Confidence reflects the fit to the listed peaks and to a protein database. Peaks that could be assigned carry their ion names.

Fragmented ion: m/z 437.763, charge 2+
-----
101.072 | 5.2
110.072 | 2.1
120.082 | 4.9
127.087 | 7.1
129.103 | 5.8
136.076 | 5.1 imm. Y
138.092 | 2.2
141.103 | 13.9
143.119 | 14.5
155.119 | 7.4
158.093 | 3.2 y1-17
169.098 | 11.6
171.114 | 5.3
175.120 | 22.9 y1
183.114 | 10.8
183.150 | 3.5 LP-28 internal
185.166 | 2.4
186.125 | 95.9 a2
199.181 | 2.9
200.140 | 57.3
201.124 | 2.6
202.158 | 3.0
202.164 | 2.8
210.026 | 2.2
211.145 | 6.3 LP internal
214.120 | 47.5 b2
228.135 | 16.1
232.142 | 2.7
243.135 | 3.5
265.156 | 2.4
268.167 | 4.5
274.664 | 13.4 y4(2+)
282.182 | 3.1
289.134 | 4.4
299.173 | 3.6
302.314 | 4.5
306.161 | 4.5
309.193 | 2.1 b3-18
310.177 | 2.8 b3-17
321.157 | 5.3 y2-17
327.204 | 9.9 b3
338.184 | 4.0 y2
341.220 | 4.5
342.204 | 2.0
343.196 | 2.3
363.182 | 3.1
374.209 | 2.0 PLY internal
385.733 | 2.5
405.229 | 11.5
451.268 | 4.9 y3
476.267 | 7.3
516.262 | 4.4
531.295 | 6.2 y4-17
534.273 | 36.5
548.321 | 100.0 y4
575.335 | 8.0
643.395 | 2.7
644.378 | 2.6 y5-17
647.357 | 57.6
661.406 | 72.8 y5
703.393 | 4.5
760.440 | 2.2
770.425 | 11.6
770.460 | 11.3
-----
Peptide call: NVLPLYR (firm, 99%)
Formula: C41H67N11O10
Share of listed intensity explained: 52%
Backbone bonds with an ion: 5 of 6
Measured neutral mass: 873.511 Da

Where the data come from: Species sampled: Bos taurus. Experimental condition: material: in vitro matured oocytes (pool of 200). Digestion: trypsin. Analysis was carried out on Q Exactive.